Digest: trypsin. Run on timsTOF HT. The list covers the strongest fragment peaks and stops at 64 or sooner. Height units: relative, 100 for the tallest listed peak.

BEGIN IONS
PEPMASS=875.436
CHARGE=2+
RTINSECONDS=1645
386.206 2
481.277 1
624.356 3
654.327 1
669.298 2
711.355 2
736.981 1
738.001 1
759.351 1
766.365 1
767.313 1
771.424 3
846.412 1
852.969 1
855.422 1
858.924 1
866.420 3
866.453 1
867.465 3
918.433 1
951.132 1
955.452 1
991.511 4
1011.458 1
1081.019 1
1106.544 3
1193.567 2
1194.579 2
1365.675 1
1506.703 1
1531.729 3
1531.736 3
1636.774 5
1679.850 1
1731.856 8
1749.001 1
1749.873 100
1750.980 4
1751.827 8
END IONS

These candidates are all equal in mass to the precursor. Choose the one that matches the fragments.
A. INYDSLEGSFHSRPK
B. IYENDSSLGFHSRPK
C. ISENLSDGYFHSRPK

Option C, ISENLSDGYFHSRPK.

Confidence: 99%
Fragment assignments: {"y14+": 1636.774, "y8+": 991.511, "y6+": 771.424, "y9+": 1106.544, "p-H2O++": 866.420, "y13-H2O+": 1531.729, "y5+": 624.356, "y10+ isotope": 1194.579, "y10+": 1193.567, "b13+": 1506.703, "y13-H2O++": 766.365, "b7+": 759.351}